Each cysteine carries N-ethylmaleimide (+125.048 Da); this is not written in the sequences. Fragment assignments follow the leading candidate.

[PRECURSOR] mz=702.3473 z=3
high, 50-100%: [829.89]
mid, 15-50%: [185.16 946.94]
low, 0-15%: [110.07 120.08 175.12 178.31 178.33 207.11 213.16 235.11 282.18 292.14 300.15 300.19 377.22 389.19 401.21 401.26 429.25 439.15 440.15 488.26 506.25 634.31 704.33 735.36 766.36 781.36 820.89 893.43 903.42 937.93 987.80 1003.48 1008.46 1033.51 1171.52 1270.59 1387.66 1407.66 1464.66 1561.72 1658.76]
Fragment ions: 110.07 (immonium H) | 120.08 (immonium F) | 175.12 (y1+) | 185.16 (a2+) | 207.11 (int SF-CO) | 213.16 (b2+) | 235.11 (int SF) | 282.18 (b3-H2O+) | 292.14 (int PGH) | 300.19 (b3+) | 377.22 (y3+) | 389.19 (int PPGH) | 429.25 (b4-H2O+) | 488.26 (int PPGHV) | 506.25 (y4+) | 634.31 (y5+) | 704.33 (y12++) | 735.36 (y6+) | 781.36 (y14++) | 820.89 (y15-H2O++) | 829.89 (y15++) | 893.43 (y8+) | 903.42 (y16++) | 937.93 (y17-H2O++) | 946.94 (y17++) | 1003.48 (y18++) | 1008.46 (y9+) | 1171.52 (y10+) | 1270.59 (y11+) | 1407.66 (y12+) | 1464.66 (y13+) | 1561.72 (y14+) | 1658.76 (y15+)
Proposed peptide: VISFPPGHVYDSATQETTR
Certainty: 0.99
Lower-ranked matches: none in contention
Chemical formula: C93H141N25O31 | Mass error: -1.2 ppm | Measured neutral mass: 2104.020 Da | Order not shown by the fragments: S12-A13

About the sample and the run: The study covers Yarrowia lipolytica and Rhodotorula toruloides. Recorded for this sample: strain: IFO0880; material: cells; method: label-free data-dependent acquisition, Orbitrap Fusion Lumos. The protease here was trypsin. Tandem mass spectra were obtained by HCD.